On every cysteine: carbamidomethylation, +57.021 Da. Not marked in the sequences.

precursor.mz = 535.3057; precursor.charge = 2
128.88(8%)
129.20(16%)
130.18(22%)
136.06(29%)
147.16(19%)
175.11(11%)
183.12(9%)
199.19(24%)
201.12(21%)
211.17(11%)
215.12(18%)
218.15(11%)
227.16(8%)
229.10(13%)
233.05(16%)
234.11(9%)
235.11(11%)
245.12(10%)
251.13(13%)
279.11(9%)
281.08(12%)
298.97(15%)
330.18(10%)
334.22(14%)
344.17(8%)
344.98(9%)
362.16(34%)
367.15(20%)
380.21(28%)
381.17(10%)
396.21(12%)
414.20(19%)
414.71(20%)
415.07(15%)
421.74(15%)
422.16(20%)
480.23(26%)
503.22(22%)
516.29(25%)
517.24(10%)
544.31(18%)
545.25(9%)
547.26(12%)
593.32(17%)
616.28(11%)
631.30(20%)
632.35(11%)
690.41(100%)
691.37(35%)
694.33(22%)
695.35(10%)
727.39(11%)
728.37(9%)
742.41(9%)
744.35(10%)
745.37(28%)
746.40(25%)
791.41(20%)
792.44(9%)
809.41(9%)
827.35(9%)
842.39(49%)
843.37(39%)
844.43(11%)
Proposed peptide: ELHPLLGYK, probability 99%
Modified residues: none
Elemental formula: C51H80N12O13
Explained intensity: 33%
From protein: Beta-ketoacyl synthase (Tery_3819, Q10Y11)
Residues: 917-925
Order not shown by the fragments: E1-L2, G7-Y8
Fragment matches: 147.16 is y1 | 367.15 is y3 | 480.23 is y4 | 593.32 is y5 | 690.41 is y6 | 827.35 is y7 | 414.20 is y7^2+ | 380.21 is b3 | 362.16 is b3-H2O | 742.41 is b7-H2O | 215.12 is a2 | 136.06 is imm(Y) | 381.17 is b3 isotope | 691.37 is y6 isotope

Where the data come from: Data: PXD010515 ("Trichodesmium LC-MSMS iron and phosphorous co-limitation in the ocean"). organism=Trichodesmium erythraeum IMS101. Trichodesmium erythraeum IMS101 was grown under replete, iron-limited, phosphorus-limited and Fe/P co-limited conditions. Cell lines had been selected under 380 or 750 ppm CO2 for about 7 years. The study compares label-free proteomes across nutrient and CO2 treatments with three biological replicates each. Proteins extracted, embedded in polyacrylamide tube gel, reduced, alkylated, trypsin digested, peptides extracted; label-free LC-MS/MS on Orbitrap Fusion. The sample: strain: IMS101. Protein digestion was performed with trypsin. Instrument used: Orbitrap Fusion. Expect fragment mass errors of up to 0.5 m/z.